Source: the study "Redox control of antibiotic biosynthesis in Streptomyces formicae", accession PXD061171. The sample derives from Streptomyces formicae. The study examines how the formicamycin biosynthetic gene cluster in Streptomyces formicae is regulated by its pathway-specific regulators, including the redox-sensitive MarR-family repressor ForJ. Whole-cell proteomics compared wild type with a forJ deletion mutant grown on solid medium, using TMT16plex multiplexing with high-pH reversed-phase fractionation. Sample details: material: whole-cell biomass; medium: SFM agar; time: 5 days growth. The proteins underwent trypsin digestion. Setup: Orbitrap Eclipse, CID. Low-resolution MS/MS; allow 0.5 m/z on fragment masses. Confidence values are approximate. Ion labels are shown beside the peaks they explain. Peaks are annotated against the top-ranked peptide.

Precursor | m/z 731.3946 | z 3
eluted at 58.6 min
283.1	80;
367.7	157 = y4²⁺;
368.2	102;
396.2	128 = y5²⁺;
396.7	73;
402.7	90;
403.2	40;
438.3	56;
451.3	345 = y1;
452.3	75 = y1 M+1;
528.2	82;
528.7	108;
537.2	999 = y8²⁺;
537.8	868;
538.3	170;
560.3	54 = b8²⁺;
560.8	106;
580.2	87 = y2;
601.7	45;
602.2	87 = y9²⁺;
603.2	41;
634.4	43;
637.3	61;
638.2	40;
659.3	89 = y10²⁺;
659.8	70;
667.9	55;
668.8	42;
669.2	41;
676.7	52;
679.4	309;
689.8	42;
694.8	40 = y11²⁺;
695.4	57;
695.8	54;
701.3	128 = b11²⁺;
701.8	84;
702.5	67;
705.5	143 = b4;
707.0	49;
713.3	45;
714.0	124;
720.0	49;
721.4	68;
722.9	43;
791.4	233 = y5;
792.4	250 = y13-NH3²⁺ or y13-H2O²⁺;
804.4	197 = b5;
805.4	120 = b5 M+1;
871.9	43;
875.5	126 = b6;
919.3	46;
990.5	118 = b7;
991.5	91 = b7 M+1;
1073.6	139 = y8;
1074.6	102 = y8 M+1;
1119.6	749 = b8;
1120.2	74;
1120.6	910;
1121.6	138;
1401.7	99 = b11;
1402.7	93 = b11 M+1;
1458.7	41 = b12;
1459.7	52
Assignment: (tmtpro)-EASLVADEPGQGPGEK(tmtpro)
ID confidence: high, 99%
Formula: C82[13C]14H156N20[15N]4O33 | Theoretical neutral mass: 2191.1618 Da | Backbone bonds with an ion: 9 of 15 | Protein match: RecA/RadA recombinase (KY5_1398, A0A291Q4J4) | Species: Streptomyces formicae | Neutral mass: 2191.162 Da | Order taken from the database: E1-L4, P9-Q11, P13-G14